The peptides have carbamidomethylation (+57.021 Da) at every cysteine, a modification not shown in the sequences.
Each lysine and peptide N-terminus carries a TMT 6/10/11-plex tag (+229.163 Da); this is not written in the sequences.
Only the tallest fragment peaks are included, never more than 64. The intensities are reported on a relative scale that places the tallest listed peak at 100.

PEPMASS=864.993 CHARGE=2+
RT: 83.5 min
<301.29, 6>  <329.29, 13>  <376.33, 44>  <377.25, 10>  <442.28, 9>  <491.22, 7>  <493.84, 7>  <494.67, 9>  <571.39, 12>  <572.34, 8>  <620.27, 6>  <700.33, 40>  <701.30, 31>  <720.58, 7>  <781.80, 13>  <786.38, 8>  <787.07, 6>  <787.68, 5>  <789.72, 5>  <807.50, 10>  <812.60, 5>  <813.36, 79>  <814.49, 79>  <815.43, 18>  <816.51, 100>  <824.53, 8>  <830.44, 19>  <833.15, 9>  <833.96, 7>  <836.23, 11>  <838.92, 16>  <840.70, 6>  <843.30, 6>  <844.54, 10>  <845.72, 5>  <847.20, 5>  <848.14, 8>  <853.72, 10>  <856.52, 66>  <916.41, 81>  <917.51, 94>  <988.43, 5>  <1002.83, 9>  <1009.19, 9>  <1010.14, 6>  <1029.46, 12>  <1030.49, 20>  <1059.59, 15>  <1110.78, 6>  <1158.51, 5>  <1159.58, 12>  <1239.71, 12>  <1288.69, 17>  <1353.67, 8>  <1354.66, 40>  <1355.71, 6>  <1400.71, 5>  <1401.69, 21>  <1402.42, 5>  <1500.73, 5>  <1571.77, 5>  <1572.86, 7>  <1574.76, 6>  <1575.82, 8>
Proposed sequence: VIEEIPQAEDK
Reliability: 99%
Taxon: Mus musculus | Order taken from the database: P6-A8
Fragment annotation: 301.29 -> a1, 329.29 -> b1, 376.33 -> y1, 377.25 -> y1 isotope, 442.28 -> b2, 491.22 -> y2, 571.39 -> b3, 620.27 -> y3, 700.33 -> b4, 813.36 -> b5, 916.41 -> y6, 1029.46 -> y7, 1158.51 -> y8, 1353.67 -> b10, 1400.71 -> y10

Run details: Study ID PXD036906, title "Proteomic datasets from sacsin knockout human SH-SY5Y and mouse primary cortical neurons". The specimen is from Mus musculus. Protease: trypsin. The experiment used CID for fragmentation. Expect fragment mass errors of up to 0.5 m/z.